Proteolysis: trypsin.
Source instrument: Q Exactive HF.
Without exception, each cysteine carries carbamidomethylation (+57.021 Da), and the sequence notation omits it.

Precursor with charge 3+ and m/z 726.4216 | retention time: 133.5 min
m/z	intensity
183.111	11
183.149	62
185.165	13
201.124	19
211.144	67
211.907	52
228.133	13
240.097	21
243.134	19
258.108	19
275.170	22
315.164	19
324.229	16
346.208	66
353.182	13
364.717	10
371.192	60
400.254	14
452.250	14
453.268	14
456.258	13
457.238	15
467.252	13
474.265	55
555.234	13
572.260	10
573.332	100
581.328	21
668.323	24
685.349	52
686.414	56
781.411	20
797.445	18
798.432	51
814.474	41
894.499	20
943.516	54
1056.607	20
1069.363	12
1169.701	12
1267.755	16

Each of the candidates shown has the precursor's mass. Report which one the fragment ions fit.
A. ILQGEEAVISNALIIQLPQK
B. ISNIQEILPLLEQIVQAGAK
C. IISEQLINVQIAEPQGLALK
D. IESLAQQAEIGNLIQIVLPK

ISNIQEILPLLEQIVQAGAK, labeled B. Matched fragment ions of the b and y series: 1 for A, 12 for B, 0 for C and 1 for D.

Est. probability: 0.99
Labelled peaks: b2-H2O (183.111), internal LP-CO (183.149), b2 (201.124), internal LP (211.144), internal NI (228.133), internal QE-H2O (240.097), internal EI (243.134), internal QE (258.108), y3 (275.170), b3 (315.164), internal ILP (324.229), y4 (346.208), internal IQE-H2O (353.182), internal IQE (371.192), internal EILP (453.268), y5-NH3 (457.238), y5 (474.265), y6 (573.332), internal PLLEQ (581.328), b6-NH3 (668.323), b6 (685.349), y7 (686.414), b7-NH3 (781.411), y8-NH3 (797.445), b7 (798.432), y8 (814.474), y9 (943.516), y10 (1056.607)